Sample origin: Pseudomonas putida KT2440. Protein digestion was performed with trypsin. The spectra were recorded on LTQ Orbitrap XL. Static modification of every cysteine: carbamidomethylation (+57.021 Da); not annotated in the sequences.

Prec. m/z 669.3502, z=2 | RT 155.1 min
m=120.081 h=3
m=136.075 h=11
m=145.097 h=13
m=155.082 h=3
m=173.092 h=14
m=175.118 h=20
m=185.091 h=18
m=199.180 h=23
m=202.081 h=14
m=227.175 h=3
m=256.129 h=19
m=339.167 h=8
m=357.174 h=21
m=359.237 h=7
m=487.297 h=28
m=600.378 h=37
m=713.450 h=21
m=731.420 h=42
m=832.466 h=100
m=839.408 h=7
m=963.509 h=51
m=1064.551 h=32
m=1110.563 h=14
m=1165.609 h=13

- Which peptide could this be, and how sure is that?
  ATTTMTMIQALR
Confidence: 99%

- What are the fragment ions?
  145.10 a2, 155.08 b2-H2O, 173.09 b2, 175.12 y1, 256.13 b3-H2O, 357.17 b4-H2O, 359.24 y3, 487.30 y4, 600.38 y5, 731.42 y6, 832.47 y7, 963.51 y8, 1064.55 y9, 1165.61 y10